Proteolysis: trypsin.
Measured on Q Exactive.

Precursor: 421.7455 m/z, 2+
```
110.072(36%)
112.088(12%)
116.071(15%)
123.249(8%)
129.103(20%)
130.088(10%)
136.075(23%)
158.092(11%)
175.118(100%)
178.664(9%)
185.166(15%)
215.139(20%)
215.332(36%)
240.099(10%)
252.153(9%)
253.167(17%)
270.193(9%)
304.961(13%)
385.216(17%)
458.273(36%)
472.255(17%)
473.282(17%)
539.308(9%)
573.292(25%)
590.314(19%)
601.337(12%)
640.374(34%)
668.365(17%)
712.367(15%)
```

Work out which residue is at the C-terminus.
R, arginine.

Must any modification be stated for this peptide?
None.

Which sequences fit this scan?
{"LRDSPVR": "almost certain"}

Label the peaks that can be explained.
175.118  y1
458.273  y4
640.374  a6
573.292  y5
253.167  b2-NH3
472.255  b4
385.216  b3
668.365  b6
712.367  y6-NH3
112.088  R-NH3 immonium
158.092  y1-NH3
270.193  b2

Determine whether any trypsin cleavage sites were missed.
Count: 1. Location: after R2.

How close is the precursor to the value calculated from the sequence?
The calculated m/z equals 421.7458; accordingly, the error equals -0.7 ppm.